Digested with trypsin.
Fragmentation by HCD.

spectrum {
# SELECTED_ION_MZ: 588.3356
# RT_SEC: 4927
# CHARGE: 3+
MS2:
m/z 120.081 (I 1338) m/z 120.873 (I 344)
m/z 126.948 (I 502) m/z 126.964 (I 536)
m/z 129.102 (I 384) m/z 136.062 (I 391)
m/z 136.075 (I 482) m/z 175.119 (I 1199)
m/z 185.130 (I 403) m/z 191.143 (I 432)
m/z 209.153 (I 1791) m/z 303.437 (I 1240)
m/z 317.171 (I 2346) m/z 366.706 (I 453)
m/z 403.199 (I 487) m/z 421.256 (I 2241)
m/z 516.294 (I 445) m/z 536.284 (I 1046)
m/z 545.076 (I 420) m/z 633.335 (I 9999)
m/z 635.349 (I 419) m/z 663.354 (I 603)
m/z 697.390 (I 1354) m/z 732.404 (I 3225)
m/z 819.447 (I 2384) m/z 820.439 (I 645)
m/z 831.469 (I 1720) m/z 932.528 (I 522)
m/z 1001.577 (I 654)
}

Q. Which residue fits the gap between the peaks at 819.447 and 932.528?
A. Difference 113.081, in line with leucine or isoleucine (L/I) (residue mass 113.084).

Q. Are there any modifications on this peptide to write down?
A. Yes, it is modified: oxidation on M3.

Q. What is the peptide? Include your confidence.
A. IAM[+15.9949]LAFVGLVVPDFVR [0.99]

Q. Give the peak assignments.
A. {"Imm-F": 120.081, "y1": 175.119, "b2": 185.130, "y5^2": 317.171, "y6^2": 366.706, "int(AM[+15.9949]LA)": 403.199, "y3": 421.256, "y4": 536.284, "y5": 633.335, "b6": 663.354, "y6": 732.404, "b8": 819.447, "y7": 831.469, "b9": 932.528, "y9": 1001.577}